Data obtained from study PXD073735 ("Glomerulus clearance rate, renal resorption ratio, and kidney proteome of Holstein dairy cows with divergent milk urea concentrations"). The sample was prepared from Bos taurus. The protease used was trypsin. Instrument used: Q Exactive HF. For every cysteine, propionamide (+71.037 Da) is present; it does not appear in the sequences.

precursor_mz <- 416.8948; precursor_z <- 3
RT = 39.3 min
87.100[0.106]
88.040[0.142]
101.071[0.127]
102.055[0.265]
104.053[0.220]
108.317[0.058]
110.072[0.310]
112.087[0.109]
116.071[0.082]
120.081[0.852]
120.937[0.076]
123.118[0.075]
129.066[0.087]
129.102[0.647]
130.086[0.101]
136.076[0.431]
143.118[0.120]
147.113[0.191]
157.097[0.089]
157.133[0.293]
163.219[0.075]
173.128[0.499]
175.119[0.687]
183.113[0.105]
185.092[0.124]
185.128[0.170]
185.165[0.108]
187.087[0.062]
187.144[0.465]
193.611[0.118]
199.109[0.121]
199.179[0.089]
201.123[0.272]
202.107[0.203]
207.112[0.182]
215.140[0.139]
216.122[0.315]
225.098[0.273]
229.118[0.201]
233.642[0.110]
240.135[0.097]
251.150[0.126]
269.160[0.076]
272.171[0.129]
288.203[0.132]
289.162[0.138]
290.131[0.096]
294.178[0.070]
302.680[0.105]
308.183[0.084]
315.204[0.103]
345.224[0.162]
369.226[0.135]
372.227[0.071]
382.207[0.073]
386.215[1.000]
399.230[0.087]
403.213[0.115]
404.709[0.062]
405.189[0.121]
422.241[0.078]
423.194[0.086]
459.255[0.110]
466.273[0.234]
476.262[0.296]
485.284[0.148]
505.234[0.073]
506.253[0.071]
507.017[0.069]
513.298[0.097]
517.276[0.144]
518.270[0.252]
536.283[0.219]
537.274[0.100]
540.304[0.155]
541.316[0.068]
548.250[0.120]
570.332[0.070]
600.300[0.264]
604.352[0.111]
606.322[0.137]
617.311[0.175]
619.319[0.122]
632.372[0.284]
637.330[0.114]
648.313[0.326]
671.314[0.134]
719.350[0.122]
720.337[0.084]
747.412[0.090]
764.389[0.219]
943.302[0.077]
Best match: SHPTILDVPNR - confident, 99%
Modified residues: none
Precursor mass error: +0.3 ppm
Share of listed intensity explained: 24%
Bond coverage: 7 of 10
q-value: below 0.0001
Source protein: Putative helicase MOV-10 (MOV10, Q0V8H6)
Residues: 734-744
Stretches of unproven order: S1-H2, P3-T4, L6-D7
Assigned peaks: 175.12 [y1], 289.16 [y2], 386.22 [y3], 193.61 [y3++], 485.28 [y4], 225.10 [b2], 423.19 [b4], 536.28 [b5], 764.39 [b7], 405.19 [b4-H2O], 518.27 [b5-H2O], 540.30 [internal PTILD], 88.04 [immonium D], 110.07 [immonium H], 112.09 [immonium R-NH3]